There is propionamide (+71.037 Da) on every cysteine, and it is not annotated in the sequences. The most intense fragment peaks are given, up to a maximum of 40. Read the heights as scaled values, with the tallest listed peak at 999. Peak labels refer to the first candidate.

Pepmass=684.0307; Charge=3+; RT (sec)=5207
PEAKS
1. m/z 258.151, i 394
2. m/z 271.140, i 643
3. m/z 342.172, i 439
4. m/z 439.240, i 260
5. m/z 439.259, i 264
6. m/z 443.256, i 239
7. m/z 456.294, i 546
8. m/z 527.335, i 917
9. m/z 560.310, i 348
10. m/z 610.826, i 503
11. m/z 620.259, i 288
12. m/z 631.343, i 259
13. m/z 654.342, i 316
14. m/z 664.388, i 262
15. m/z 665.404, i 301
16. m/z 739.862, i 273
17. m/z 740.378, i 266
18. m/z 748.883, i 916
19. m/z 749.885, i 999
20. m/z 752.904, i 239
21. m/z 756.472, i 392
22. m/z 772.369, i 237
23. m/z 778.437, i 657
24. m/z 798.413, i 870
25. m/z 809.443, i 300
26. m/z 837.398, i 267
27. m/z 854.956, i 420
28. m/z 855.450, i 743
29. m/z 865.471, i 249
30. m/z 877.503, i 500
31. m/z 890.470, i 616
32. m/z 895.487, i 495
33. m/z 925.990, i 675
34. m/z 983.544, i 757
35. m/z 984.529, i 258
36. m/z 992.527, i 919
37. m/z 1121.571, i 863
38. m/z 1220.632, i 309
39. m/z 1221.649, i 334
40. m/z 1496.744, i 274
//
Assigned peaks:
271.14 → b_3
342.17 → b_4
439.26 → y_8++
456.29 → y_4
527.34 → y_5
610.83 → y_11++
664.39 → y_6
739.86 → y_13-H2O++
740.38 → y_13-NH3++
748.88 → y_13++
778.44 → y_7
798.41 → y_14++
854.96 → y_15++
877.50 → y_8
890.47 → y_16++
925.99 → y_17++
992.53 → y_9
1121.57 → y_10
1220.63 → y_11
1496.74 → y_13
Best match: AQAALVEFVEDVNHAAIPR
Confidence: 0.99
Mods: none
Error: +2.9 ppm
Intensity explained: 59%
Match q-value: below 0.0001
Organism: Homo sapiens
Neutral mass: 2049.070 Da

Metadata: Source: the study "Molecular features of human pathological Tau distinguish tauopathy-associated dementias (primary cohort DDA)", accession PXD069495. The specimen is from Homo sapiens. For digestion, trypsin was used. The spectra were recorded on timsTOF Pro.